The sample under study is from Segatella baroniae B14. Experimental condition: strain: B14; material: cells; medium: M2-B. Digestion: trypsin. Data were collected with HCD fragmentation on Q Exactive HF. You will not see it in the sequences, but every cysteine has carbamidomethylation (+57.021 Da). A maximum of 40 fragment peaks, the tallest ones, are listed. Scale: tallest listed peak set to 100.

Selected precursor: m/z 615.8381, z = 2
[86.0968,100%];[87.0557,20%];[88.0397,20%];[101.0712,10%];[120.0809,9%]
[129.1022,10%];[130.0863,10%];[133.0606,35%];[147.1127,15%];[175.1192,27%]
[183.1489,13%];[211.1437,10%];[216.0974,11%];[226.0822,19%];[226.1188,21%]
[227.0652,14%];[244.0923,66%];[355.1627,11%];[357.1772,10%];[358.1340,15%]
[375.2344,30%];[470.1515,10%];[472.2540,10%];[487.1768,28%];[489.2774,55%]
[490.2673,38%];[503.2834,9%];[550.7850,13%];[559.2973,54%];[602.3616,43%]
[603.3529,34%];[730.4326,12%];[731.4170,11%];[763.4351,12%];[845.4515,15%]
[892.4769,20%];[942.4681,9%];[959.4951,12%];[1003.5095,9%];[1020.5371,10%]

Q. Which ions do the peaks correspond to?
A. 86.0968 [Imm-L/I]; 88.0397 [Imm-D]; 101.0712 [Imm-Q]; 120.0809 [Imm-F]; 129.1022 [y1-18]; 130.0863 [y1-17]; 147.1127 [y1]; 183.1489 [a2]; 211.1437 [b2]; 355.1627 [PQE internal]; 357.1772 [LDQ internal]; 503.2834 [y4]; 550.7850 [y9-17(2+)]; 559.2973 [y9(2+)]; 763.4351 [y6]; 892.4769 [y7]; 1003.5095 [y8-17]; 1020.5371 [y8]

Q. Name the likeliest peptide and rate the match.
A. IPQEFLDQIK - near certain, 99%
Probably co-isolated: DQNEIDGLNNQINSLR, 3+, precursor 614.97. Ions: 175.1192 [y1]; 244.0923 [b2]; 358.1340 [b3]; 375.2344 [y3]; 487.1768 [b4]; 489.2774 [y4]; 602.3616 [y5]